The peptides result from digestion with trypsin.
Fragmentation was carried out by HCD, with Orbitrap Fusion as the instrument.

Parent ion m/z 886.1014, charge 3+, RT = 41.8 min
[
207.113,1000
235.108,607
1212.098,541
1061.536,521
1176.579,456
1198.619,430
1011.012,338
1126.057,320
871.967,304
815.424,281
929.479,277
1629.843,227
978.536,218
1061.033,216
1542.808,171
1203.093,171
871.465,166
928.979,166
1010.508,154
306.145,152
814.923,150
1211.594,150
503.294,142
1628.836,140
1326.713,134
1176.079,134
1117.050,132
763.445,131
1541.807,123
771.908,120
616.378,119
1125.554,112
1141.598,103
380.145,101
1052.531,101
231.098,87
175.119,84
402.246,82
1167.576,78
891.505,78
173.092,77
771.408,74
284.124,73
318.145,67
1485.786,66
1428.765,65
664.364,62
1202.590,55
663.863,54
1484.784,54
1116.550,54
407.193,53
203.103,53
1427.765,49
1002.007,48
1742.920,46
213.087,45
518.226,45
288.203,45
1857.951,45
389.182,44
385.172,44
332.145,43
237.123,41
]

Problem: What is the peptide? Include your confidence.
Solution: AYATETYDLSGGTKGYSQFLTNLR (confidence 99%)

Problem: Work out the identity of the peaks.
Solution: internal-AT (173.092) | y(1) (175.119) | internal-TE-CO (203.103) | a(2) (207.113) | internal-TE-H2O (213.087) | internal-TE (231.098) | b(2) (235.108) | y(2) (288.203) | b(3) (306.145) | internal-TET (332.145) | internal-TYD (380.145) | b(4)-H2O (389.182) | y(3) (402.246) | b(4) (407.193) | y(4) (503.294) | b(5)-H2O (518.226) | y(5) (616.378) | y(11)^2 (663.863) | y(11)^2 13C (664.364) | y(6) (763.445) | y(14)^2 (771.408) | y(14)^2 13C (771.908) | y(15)^2 (814.923) | y(15)^2 13C (815.424) | y(16)^2 (871.465) | y(16)^2 13C (871.967) | y(7) (891.505) | y(17)^2 (928.979) | y(17)^2 13C (929.479) | y(8) (978.536) | y(18)^2 (1010.508) | y(18)^2 13C (1011.012) | y(19)-NH3^2 (1052.531) | y(19)^2 (1061.033) | y(19)^2 13C (1061.536) | y(20)-H2O^2 (1116.550) | y(20)-NH3^2 (1117.050) | y(20)^2 (1125.554) | y(9) (1141.598) | y(21)-NH3^2 (1167.576) | y(21)^2 (1176.079) | y(10) (1198.619) | y(22)-H2O^2 (1202.590) | y(22)-NH3^2 (1203.093) | y(22)^2 (1211.594) | y(11) (1326.713) | y(12) (1427.765) | y(12) 13C (1428.765) | y(13) (1484.784) | y(13) 13C (1485.786) | y(14) (1541.807) | y(14) 13C (1542.808) | y(15) (1628.836) | y(15) 13C (1629.843)

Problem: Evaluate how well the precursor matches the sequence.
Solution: Theoretical m/z = 886.1012, thus error = +0.3 ppm.

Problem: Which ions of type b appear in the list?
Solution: b2, b3 and b4.